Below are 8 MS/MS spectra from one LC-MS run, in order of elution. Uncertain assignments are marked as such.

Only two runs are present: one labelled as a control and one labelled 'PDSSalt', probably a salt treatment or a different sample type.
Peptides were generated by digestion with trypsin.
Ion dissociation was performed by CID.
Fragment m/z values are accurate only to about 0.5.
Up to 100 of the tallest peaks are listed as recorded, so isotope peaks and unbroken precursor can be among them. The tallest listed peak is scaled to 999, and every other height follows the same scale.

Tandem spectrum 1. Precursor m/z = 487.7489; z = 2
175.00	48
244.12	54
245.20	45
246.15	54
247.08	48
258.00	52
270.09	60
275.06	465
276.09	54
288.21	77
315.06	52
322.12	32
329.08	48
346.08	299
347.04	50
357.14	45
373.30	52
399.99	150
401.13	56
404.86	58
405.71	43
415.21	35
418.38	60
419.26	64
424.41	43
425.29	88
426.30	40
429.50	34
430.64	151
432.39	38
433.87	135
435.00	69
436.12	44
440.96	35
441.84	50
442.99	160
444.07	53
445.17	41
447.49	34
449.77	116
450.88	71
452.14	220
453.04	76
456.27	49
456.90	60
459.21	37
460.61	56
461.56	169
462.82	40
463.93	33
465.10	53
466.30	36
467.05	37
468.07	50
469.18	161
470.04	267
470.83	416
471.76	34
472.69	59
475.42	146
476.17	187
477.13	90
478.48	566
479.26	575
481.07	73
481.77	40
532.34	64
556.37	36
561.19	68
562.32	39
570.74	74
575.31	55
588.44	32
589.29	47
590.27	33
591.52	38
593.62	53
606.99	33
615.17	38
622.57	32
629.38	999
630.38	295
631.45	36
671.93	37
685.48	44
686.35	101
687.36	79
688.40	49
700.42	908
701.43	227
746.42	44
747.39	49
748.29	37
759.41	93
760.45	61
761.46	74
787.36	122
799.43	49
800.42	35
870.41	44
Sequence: NC(cam)APLMLR 0.95
Elemental formula: C40H71N13O11S2
Monoisotopic mass: 973.4837 Da
Share of listed intensity explained: 40%
Interpreted peaks: 175.00 y1, 288.21 y2, 419.26 y3, 532.34 y4, 629.38 y5, 700.42 y6, 430.64 y7^2+, 275.06 b2, 346.08 b3, 258.00 b2-17, 329.08 b3-17, 478.48 p-18^2+, 630.38 y5 isotope, 701.43 y6 isotope

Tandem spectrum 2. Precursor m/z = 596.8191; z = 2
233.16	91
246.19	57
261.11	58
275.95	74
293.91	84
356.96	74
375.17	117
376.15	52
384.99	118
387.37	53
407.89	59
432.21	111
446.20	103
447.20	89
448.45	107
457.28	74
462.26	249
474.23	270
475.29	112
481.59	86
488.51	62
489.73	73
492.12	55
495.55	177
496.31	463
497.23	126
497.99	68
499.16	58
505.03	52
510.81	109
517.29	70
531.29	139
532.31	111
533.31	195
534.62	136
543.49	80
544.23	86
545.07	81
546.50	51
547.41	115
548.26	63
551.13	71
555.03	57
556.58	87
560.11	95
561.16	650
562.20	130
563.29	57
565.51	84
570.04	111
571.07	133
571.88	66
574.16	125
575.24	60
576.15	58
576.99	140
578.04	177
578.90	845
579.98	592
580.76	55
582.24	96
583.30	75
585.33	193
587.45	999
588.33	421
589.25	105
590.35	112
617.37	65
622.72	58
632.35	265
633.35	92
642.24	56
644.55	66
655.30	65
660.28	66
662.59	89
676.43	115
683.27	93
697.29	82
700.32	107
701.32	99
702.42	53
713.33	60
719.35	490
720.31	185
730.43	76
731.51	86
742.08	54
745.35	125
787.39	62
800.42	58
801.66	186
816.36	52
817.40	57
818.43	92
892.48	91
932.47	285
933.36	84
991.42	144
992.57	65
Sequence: LFNVSTVDAAR 0.95
Elemental formula: C52H85N15O17
Monoisotopic mass: 1191.6248 Da
Share of listed intensity explained: 33%
Interpreted peaks: 246.19 y2, 432.21 y4, 531.29 y5, 632.35 y6, 719.35 y7, 818.43 y8, 932.47 y9, 261.11 b2, 375.17 b3, 474.23 b4, 561.16 b5, 800.42 y8-18, 457.28 b4-17, 544.23 b5-17, 233.16 a2, 446.20 a4, 587.45 p-18^2+, 475.29 b4 isotope, 562.20 b5 isotope, 633.35 y6 isotope, 720.31 y7 isotope, 933.36 y9 isotope

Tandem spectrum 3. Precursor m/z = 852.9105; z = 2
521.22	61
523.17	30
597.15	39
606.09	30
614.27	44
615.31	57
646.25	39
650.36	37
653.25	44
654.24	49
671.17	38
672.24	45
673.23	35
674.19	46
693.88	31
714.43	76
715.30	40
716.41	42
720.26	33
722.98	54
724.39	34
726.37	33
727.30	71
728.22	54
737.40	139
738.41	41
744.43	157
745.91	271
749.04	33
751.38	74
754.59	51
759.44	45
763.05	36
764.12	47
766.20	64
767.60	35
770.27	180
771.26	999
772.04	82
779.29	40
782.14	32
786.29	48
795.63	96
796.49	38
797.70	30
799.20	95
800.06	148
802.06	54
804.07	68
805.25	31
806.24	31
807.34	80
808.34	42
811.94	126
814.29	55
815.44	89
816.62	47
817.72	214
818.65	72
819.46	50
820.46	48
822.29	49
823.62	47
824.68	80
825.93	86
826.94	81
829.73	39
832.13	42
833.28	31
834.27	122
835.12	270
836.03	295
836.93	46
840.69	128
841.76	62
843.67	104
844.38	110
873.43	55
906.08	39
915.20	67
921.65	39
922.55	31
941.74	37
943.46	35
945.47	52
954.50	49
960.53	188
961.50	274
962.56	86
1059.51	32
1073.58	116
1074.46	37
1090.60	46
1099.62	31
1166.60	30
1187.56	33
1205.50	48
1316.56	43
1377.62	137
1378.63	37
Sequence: DVLGDDEPITESSISK 0.99
Elemental formula: C71H117N17O31
Monoisotopic mass: 1703.8101 Da
Share of listed intensity explained: 22%
Interpreted peaks: 521.22 y5, 650.36 y6, 751.38 y7, 961.50 y9, 1090.60 y10, 1205.50 y11, 1377.62 y13, 745.91 y14^2+, 795.63 y15^2+, 615.31 b6, 744.43 b7, 954.50 b9, 943.46 y9-18, 1073.58 y10-17, 1187.56 y11-18, 597.15 b6-18, 726.37 b7-18, 1166.60 b11-18, 962.56 y9 isotope, 1074.46 y10-17 isotope, 1378.63 y13 isotope

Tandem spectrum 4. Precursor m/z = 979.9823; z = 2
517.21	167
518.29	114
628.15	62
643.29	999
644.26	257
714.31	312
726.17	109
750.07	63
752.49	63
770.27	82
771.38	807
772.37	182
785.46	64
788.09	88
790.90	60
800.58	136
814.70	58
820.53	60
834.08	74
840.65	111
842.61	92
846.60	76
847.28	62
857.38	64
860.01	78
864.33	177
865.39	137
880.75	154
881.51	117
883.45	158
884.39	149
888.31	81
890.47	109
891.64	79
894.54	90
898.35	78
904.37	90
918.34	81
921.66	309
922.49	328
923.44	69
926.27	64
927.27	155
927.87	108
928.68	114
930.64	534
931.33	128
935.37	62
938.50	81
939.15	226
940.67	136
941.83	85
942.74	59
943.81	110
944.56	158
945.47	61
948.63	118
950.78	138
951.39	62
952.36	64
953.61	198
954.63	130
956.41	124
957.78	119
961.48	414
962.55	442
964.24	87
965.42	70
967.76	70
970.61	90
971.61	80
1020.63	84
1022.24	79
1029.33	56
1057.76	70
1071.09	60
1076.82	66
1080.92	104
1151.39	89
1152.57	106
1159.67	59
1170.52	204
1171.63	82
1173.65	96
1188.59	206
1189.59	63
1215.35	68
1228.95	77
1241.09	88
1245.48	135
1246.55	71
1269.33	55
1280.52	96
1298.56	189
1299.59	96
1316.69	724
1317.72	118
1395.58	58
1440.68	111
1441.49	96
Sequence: GDTQVLC(cam)TVTLGAPGDAQR 0.90
Elemental formula: C80H135N25O30S
Monoisotopic mass: 1957.9527 Da
Share of listed intensity explained: 33%
Interpreted peaks: 643.29 y6, 714.31 y7, 771.38 y8, 1188.59 b11, 1316.69 b13, 1440.68 y14-18, 857.38 b8-18, 956.41 b9-18, 1170.52 b11-18, 1298.56 b13-18, 1395.58 b14-18, 644.26 y6 isotope, 772.37 y8 isotope, 1171.63 b11-18 isotope, 1189.59 b11 isotope, 1317.72 b13 isotope, 1441.49 y14-18 isotope

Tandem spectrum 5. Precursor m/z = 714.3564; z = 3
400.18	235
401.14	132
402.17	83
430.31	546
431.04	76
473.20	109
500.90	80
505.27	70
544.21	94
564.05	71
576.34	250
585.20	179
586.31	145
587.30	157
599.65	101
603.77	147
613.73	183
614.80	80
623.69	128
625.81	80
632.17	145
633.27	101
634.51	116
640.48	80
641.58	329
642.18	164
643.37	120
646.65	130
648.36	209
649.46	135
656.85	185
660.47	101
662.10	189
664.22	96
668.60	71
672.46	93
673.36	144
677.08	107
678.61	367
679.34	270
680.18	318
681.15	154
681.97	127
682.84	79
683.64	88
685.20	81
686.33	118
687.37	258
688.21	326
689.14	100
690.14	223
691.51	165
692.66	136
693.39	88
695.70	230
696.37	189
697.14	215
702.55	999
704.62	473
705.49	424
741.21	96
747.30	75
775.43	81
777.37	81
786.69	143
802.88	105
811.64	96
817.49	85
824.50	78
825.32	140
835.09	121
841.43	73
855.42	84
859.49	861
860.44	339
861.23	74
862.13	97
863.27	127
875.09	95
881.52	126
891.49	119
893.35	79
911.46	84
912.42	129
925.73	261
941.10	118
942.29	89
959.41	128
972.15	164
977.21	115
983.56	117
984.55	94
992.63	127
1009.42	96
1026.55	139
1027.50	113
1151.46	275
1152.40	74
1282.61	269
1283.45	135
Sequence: YNGGQAGLTFWSPNVNIFR 0.60; or another sequence or form 0.40
Interpreted peaks: 859.49 y7, 430.31 y7^2+, 640.48 y10^2+, 811.64 y14^2+, 1009.42 b10, 505.27 b10^2+, 1282.61 b12, 641.58 b12^2+, 841.43 y7-18, 648.36 y5 or b7, 860.44 y7 isotope, 1283.45 b12 isotope

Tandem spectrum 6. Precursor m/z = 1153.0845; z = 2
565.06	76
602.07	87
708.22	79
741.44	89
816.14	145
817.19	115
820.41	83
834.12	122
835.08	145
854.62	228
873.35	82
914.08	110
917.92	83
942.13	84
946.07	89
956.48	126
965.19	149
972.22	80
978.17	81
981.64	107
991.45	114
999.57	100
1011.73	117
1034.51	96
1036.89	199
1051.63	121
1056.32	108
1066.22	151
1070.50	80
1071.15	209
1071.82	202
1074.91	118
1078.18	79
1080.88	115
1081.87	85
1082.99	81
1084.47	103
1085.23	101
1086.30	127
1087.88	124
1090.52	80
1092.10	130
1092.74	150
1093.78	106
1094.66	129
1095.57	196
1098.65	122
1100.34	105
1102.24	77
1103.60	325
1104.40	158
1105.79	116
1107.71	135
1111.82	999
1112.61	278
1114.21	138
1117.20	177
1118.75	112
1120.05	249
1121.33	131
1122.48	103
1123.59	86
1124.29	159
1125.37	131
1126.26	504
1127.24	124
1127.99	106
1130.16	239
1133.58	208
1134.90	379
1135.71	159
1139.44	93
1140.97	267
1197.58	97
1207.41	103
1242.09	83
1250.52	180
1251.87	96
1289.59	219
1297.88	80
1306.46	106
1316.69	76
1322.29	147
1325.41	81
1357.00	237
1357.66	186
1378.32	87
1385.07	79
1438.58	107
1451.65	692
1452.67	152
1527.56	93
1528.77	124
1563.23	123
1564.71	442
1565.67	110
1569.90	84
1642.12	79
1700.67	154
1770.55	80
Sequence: no reliable match

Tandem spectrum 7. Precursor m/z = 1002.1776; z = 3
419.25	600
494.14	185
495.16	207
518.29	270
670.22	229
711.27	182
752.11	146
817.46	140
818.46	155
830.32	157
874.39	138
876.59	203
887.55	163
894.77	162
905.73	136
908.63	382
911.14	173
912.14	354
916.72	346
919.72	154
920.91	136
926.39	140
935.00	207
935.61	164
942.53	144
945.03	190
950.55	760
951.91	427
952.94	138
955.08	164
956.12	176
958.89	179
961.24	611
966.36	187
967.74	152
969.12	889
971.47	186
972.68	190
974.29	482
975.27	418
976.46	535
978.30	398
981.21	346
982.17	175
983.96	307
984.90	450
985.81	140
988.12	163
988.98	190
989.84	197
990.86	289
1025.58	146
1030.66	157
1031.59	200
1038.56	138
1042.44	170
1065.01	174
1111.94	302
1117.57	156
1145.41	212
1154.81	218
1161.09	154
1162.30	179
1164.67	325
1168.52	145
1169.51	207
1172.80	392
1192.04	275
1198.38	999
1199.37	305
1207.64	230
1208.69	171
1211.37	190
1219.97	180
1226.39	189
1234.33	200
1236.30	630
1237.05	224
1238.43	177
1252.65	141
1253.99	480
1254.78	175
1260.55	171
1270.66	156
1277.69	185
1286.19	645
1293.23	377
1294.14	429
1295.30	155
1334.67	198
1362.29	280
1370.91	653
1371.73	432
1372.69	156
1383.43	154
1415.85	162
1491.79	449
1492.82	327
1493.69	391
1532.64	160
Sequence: no reliable match

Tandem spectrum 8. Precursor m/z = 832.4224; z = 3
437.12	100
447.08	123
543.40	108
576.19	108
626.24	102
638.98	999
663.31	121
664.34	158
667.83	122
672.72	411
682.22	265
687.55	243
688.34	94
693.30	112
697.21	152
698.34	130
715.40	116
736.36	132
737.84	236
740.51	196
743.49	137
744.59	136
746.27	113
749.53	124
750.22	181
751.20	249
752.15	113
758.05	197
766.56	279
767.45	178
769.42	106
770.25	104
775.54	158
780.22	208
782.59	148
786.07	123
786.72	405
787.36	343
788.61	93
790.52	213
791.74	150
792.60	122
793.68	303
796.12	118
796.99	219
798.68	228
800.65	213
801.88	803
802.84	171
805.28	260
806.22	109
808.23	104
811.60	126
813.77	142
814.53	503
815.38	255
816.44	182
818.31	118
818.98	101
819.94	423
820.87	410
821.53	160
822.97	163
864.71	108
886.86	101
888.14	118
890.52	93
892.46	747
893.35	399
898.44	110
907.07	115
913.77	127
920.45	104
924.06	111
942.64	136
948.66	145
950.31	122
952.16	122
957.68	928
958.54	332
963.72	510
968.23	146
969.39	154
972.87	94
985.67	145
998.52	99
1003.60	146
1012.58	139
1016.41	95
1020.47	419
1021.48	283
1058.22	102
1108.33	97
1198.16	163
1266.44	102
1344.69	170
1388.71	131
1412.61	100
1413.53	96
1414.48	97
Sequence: TMVVATLAEVAQEMGAPISAYVDK at M+1 0.90
Elemental formula: C109H180N26O36S2
Monoisotopic mass: 2493.2495 Da
Share of listed intensity explained: 23%
Interpreted peaks: 682.22 y6, 892.46 y8, 1020.47 y10, 740.51 y14^2+, 787.36 b8, 672.72 b13^2+, 737.84 b14^2+, 766.56 b15^2+, 801.88 b16^2+, 907.07 b18^2+, 769.42 b8-18, 893.35 y8 isotope, 1021.48 y10 isotope